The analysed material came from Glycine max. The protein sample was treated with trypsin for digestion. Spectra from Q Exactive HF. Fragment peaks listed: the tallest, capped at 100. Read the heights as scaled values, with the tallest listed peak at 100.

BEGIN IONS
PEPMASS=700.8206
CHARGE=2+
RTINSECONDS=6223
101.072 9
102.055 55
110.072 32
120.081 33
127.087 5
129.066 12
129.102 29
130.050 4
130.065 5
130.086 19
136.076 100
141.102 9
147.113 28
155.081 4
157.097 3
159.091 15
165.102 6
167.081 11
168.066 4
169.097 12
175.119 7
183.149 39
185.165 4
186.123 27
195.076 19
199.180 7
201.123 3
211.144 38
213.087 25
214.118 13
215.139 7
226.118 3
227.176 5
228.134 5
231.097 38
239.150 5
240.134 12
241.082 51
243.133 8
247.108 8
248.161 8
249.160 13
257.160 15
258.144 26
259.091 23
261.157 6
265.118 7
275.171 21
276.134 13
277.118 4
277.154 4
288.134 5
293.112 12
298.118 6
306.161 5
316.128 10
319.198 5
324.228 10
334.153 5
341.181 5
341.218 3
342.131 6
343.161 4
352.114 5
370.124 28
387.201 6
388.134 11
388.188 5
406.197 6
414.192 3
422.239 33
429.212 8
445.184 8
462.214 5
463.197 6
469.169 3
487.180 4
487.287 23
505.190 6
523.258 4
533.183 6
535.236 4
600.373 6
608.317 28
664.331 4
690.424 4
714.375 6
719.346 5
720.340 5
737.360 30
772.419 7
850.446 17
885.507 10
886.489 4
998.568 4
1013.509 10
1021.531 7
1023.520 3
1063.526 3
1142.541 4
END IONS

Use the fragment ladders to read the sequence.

Precursor: m/z 700.8206; charge: 2+; neutral mass: 1399.627 Da.

With water plus a proton (19.018) as the starting point, the y ladder from the C-terminus reads:
y1 147.113: +128.095 = K
y2 275.171: +128.058 = Q
y3 422.239: +147.068 = F
y4 608.317: +186.078 = W
y5 737.360: +129.043 = E
y6 850.446: +113.086 = L/I
y7 1013.509: +163.063 = Y
y8 1142.541: +129.032 = E
Mass difference, last y ion to MH+: 258.09 = possibly E + E

The b series is read from the N-terminus and starts from a proton (1.007):
b2 259.091: +258.084 = possibly E + E
b3 388.134: +129.043 = E

Together the steps give [258.084]EYLEWFQK, with each open stretch written as its mass. Leu and Ile weigh the same, so both are written L.

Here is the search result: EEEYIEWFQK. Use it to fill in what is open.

- EE: calculated 258.085, observed 258.084
Total: 1399.630 Da calculated, 1399.627 Da from the precursor.

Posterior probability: 99%
Peak identities:
imm(Q) 101.072
a1 102.055
imm(F) 120.081
y1-H2O 129.102
y1-NH3 130.086
imm(Y) 136.076
y1 147.113
imm(W) 159.091
int. IE-CO 215.139
a2 231.097
b2-H2O 241.082
int. IE 243.133
int. YI-CO 249.160
y2-H2O 257.160
y2-NH3 258.144
b2 259.091
int. EY-CO 265.118
y2 275.171
int. FQ 276.134
int. YI 277.154
int. EW-CO 288.134
int. EY 293.112
int. EW-H2O 298.118
int. WF-CO 306.161
int. EW 316.128
int. WF 334.153
b3-H2O 370.124
b3 388.134
int. EYI-H2O 388.188
int. EYI 406.197
y3 422.239
int. IEW 429.212
int. EWF-H2O 445.184
int. WFQ 462.214
int. EWF 463.197
b4-H2O 533.183
int. EEYI 535.236
y4 608.317
y5-H2O 719.346
y5-NH3 720.340
y5 737.360
y6 850.446
y7 1013.509
y8 1142.541